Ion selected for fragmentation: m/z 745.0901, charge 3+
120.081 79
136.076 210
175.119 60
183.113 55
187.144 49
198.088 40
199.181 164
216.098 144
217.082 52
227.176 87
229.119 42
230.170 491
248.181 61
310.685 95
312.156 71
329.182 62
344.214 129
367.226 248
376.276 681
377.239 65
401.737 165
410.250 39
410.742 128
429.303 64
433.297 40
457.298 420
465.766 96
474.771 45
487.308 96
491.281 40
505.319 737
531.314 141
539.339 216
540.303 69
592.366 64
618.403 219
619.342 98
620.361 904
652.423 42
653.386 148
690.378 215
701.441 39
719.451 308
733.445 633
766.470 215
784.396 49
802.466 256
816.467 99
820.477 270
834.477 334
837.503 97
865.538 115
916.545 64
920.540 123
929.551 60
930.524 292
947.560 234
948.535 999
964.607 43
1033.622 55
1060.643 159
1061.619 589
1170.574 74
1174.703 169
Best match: (+229.16)-FYLLVVVGETVTEEHLR
Certainty: strong
Competing matches: -
Monoisotopic mass: 2232.2357 Da
Precursor mass error: +5.7 ppm
Cleavages seen: 9 of 16
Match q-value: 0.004
Precursor neutral mass: 2232.248 Da
Labelled peaks:
  120.081 imm. F
  136.076 imm. Y
  175.119 y1+
  230.170 intact tag
  377.239 b1+
  540.303 b2+
  653.386 b3+
  766.470 b4+
  784.396 y6+
  865.538 b5+
  964.607 b6+
  1170.574 y10+

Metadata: The sample was sourced from Mus musculus. Recorded for this sample: material: spinal cord, Triton X-100 insoluble fraction; extract: 0.5% Triton X-100 insoluble fraction. For digestion, trypsin was used. Tandem mass spectra were obtained on Orbitrap Fusion Lumos.